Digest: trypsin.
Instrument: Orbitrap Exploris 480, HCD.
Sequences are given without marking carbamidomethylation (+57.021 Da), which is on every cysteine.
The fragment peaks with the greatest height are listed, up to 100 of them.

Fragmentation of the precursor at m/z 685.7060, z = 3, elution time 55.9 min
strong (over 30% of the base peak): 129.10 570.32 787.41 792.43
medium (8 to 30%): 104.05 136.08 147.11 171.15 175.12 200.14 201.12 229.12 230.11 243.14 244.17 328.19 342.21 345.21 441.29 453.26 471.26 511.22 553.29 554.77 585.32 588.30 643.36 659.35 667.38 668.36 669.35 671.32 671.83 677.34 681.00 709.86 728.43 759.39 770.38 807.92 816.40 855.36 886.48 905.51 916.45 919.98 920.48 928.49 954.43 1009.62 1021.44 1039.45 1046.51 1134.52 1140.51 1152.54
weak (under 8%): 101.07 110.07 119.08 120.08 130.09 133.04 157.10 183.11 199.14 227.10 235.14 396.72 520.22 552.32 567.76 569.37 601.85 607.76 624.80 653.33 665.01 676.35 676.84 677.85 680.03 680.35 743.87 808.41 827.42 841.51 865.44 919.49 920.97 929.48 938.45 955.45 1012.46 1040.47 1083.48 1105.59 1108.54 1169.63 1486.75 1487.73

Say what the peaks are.
147.11 y_1; 244.17 y_2; 345.21 y_3; 588.30 y_5; 659.35 y_6; 787.41 y_7; 886.48 y_8; 1046.51 y_9; 1486.75 y_13; 743.87 y_13++; 807.92 y_14++; 928.49 y_16++; 200.14 b_2; 328.19 b_3; 441.29 b_4; 569.37 b_5; 1009.62 b_9; 1169.63 b_10; 585.32 b_10++; 129.10 y_1-H2O; 130.09 y_1-NH3; 770.38 y_7-NH3; 919.49 y_16-H2O++; 919.98 y_16-NH3++; 183.11 b_2-NH3; 680.03 p-NH3+++; 101.07 Q immonium; 133.04 C(cam) immonium; 920.48 y_16-NH3++ isotope

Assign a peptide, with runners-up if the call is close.
#1 AKQLKPETLCVQAGWTPK - 0.99
Likely co-fragmented peptide: VVEHECTPSILGM[Oxidation]VDKVK, charge 3, m/z 686.35; its peaks: 199.14 b_2; 792.43 y_7; 855.36 b_7; 905.51 y_8; 1039.45 b_9; 1152.54 b_10